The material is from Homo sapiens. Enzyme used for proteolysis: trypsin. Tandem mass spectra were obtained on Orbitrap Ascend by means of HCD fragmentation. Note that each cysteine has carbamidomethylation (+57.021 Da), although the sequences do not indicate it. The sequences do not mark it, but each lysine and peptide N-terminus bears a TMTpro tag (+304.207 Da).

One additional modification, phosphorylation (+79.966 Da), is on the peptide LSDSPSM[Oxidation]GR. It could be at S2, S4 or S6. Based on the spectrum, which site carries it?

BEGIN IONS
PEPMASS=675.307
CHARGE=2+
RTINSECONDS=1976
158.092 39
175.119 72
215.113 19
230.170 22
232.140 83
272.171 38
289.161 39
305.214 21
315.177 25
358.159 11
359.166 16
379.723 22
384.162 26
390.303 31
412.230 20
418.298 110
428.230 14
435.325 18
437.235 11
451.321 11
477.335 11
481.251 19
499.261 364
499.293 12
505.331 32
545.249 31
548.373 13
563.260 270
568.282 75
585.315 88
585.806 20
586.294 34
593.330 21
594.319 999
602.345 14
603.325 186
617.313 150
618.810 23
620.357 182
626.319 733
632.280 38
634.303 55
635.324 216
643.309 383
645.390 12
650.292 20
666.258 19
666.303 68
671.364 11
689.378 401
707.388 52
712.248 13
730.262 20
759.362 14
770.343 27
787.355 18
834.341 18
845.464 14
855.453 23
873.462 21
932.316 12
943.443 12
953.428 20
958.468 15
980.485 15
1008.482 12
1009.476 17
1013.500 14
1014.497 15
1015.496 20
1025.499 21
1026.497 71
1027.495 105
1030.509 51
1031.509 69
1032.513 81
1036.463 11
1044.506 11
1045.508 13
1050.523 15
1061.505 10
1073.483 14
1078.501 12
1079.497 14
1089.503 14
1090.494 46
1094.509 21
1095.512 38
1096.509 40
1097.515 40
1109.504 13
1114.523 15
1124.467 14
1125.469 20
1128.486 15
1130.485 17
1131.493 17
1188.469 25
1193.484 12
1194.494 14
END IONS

Putting the modification on S4 matches b2 at 505.331, b3 at 620.357 and y6 at 730.262; putting it on S2 does not. For y5 at 563.260 and b4 at 787.355, S4 gives a match and placement on S6 gives none. S4 is the modified position, so the peptide reads LSDS[Phospho]PSM[Oxidation]GR.

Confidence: firm, 99%
Labelled peaks: [(175.119, "y1"), (232.140, "y2"), (563.260, "y5"), (730.262, "y6"), (932.316, "y8"), (418.298, "b1"), (505.331, "b2"), (620.357, "b3"), (787.355, "b4"), (158.092, "y1-NH3"), (215.113, "y2-NH3"), (315.177, "y3-CH4SO"), (499.261, "y5-CH4SO"), (545.249, "y5-H2O"), (632.280, "y6-H3PO4"), (666.258, "y6-CH4SO"), (712.248, "y6-H2O"), (834.341, "y8-H3PO4"), (602.345, "b3-H2O"), (689.378, "b4-H3PO4"), (873.462, "b6-H3PO4"), (953.428, "b6-H2O"), (390.303, "a1"), (477.335, "a2"), (759.362, "a4"), (626.319, "p-H3PO4²⁺"), (643.309, "p-CH4SO²⁺"), (666.303, "p-H2O²⁺"), (305.214, "cleaved tag")]